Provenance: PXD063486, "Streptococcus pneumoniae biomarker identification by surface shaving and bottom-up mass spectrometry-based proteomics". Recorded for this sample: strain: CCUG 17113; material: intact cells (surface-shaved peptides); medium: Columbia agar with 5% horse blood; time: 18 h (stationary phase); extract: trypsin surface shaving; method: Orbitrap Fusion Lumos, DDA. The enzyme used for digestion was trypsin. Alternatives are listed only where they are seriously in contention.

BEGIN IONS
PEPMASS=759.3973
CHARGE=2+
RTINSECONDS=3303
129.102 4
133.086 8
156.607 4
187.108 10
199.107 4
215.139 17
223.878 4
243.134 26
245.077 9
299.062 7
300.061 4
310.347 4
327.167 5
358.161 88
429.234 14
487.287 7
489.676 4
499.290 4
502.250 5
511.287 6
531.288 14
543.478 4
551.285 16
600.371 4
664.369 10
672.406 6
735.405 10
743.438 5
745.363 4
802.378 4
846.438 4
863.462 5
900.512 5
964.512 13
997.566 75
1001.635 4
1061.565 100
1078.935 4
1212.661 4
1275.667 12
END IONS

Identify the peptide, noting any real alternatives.
1) IEDVPTQAISM[Oxidation]GIK, probability 99%

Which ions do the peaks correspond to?
y1-H2O (129.102); int PT (199.107); a2 (215.139); b2 (243.134); int ED (245.077); int PTQ (327.167); b3 (358.161); y5-CH4SO (487.287); y10-CH4SO++ (499.290); int PTQAI (511.287); y10++ (531.288); y5 (551.285); y6-CH4SO (600.371); y6 (664.369); y7 (735.405); y8-NH3 (846.438); y8 (863.462); y9-CH4SO (900.512); y9 (964.512); y10-CH4SO (997.566); y10 (1061.565); y12 (1275.667)

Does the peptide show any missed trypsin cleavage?
Zero.

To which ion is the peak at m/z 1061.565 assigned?
That's y10 at m/z 1061.565, in other words the last 10 residues (PTQAISMGIK), charge 1+.